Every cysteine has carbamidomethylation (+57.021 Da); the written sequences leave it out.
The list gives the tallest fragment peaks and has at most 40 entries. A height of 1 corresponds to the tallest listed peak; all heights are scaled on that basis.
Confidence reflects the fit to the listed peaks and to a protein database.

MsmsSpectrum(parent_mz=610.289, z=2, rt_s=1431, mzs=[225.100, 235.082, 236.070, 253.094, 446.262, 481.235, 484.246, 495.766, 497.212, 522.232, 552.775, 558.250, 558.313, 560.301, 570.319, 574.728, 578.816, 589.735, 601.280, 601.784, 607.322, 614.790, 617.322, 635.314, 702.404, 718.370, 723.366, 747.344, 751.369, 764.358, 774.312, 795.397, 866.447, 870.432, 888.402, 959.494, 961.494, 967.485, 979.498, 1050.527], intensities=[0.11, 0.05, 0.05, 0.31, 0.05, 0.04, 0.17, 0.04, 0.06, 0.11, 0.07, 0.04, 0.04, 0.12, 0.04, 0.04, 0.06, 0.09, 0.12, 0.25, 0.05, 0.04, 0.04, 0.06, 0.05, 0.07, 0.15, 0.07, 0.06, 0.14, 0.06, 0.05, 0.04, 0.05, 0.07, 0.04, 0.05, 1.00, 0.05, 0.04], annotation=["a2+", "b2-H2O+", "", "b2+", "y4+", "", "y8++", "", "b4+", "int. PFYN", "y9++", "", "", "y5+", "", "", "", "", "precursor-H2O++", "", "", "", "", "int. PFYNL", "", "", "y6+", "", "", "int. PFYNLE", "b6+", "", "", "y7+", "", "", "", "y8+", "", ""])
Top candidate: DHPFYNLEGK
Probability: 99%
Mods: none
Elemental formula: C56H78N14O17
Monoisotopic mass: 1218.5669 Da
Backbone bonds with an ion: 6 of 9
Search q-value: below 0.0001
Neutral mass: 1218.563 Da
Stretches of unproven order: L7-K10

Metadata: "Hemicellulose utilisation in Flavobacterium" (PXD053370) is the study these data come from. The sample was taken from Flavobacterium sp. F52. Experimental condition: material: whole cells; medium: minimal A medium with glucose. Digestion protease: trypsin. The mass spectrometer used for acquisition was Orbitrap Fusion.